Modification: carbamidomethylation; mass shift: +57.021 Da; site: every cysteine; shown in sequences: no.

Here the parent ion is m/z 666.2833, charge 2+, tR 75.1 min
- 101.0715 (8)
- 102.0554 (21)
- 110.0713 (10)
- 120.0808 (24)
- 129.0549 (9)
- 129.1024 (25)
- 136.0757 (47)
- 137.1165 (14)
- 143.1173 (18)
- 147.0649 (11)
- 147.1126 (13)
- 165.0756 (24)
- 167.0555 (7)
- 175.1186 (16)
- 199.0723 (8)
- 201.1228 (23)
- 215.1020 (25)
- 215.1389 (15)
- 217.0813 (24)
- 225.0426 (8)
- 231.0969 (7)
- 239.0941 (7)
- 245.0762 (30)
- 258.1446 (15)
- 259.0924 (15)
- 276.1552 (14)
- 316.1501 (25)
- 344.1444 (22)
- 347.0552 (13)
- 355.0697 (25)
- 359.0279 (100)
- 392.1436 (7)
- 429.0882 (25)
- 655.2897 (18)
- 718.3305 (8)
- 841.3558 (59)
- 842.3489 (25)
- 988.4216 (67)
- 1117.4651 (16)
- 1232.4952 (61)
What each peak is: 988.42 y8, 1232.50 y10, 841.36 y7, 136.08 Y immonium, 245.08 internal N(deam)E, 215.10 b2, 129.10 y1-H2O, 316.15 a3, 120.08 F immonium, 217.08 internal ES, 344.14 b3, 102.06 E immonium, 655.29 y5, 1117.47 y9, 259.09 internal EE, 258.14 y2-H2O, 276.16 y2, 147.11 y1, 199.07 internal ES-H2O, 231.10 internal EE-CO, 392.14 internal N(deam)EF
Suggested sequence: VN(deam)EFGESYEEK
Certainty: very strong, 99%
Competing matches: none close
PTMs: deamidation on N2; Elemental formula: C58H82N12O24; Mass error: -3.3 ppm; Matched intensity: 60%; Residues the ladder does not order: G5-E6, S7-E9

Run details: Sample source (organism): Homo sapiens. Sample conditions: material: FFPE prostate tissue; extract: whole cell protein extract; method: super-SILAC spike-in, SAX fractionation, Q Exactive. For digestion, trypsin was used. The method of fragmentation was HCD.